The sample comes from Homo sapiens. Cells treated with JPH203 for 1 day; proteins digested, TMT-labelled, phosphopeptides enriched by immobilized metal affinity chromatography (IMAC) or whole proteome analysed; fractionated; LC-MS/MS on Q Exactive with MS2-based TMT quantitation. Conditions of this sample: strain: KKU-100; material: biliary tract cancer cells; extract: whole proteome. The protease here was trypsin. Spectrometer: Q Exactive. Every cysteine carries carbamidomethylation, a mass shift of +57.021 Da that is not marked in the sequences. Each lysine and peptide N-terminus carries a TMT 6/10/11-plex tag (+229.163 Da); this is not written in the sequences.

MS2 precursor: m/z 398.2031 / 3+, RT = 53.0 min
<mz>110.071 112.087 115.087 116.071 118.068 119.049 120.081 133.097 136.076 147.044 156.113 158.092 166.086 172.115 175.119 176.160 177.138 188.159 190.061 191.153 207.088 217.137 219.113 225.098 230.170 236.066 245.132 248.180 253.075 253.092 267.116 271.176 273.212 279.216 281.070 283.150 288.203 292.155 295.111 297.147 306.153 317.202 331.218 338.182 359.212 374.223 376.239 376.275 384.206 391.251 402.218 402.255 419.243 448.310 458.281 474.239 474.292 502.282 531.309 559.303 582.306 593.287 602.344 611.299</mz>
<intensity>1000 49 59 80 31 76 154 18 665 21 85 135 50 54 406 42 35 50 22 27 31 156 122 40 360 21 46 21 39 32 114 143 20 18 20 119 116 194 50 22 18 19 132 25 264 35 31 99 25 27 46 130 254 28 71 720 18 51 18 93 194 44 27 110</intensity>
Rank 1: EDHYMLR (prob. 98%)
Mass error: -2.9 ppm; Cleavages seen: 6 of 6; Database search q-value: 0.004; Protein match: Integrin beta-4 (ITGB4, P16144); Taxon: Homo sapiens
Ion assignments:
110.071  imm H
112.087  imm R-NH3
136.076  imm Y
158.092  y1-NH3+
175.119  y1+
217.137  ML-CO internal
225.098  DH-CO internal
230.170  intact tag
245.132  ML internal
253.092  DH internal
267.116  YM-CO internal
271.176  y2-NH3+
288.203  y2+
295.111  YM internal
297.147  b3-H2O++
306.153  b3++
331.218  a1+
359.212  b1+
402.218  y3-NH3+
419.243  y3+
474.239  b2+
582.306  y4+
593.287  b3-H2O+
611.299  b3+